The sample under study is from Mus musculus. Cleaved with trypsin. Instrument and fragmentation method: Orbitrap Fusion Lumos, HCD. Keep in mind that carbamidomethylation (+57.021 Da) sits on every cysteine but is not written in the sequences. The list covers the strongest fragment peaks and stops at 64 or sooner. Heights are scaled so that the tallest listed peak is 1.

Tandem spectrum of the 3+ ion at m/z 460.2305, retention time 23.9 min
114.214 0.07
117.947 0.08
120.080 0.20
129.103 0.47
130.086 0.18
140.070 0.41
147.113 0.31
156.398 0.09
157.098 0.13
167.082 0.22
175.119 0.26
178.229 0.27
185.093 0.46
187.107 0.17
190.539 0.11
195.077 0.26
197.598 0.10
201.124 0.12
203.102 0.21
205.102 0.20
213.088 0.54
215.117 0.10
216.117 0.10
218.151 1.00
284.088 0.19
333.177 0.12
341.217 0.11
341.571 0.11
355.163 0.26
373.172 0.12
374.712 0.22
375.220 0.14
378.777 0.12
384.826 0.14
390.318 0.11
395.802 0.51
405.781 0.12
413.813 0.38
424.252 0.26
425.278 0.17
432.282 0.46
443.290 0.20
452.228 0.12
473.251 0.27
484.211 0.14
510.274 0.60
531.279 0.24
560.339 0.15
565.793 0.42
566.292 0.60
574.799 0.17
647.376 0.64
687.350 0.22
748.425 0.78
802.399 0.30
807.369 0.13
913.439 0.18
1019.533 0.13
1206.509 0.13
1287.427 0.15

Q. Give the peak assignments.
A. 218.151 = y2 | 748.425 = y7 | 647.376 = y6 | 510.274 = y10++ | 213.088 = b2-H2O | 129.103 = y1-H2O | 565.793 = y11-H2O++ | 147.113 = y1 | 473.251 = y9-NH3++ | 424.252 = y8++ | 374.712 = y7++ | 203.102 = a2 | 130.086 = y1-NH3 | 187.107 = internal-SV | 574.799 = y11++ | 560.339 = y5 | 1019.533 = y10 | 373.172 = internal-GDVT | 201.124 = y2-NH3 | 333.177 = y3

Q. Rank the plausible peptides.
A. ETEGDVTSVKDAK (prob. 99%)

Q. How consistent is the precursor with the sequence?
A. The expected m/z is 460.2281, making the error +5.3 ppm.

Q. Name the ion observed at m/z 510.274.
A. That's y10++ at m/z 510.274, in other words the last 10 residues (GDVTSVKDAK), charge 2+.

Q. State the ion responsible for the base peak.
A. m/z: 218.151 | Ion: y2 | Description: the last 2 residues (AK), charge 1+

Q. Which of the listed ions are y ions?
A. y1, y2, y3, y5, y6, y7, y8, y10 and y11.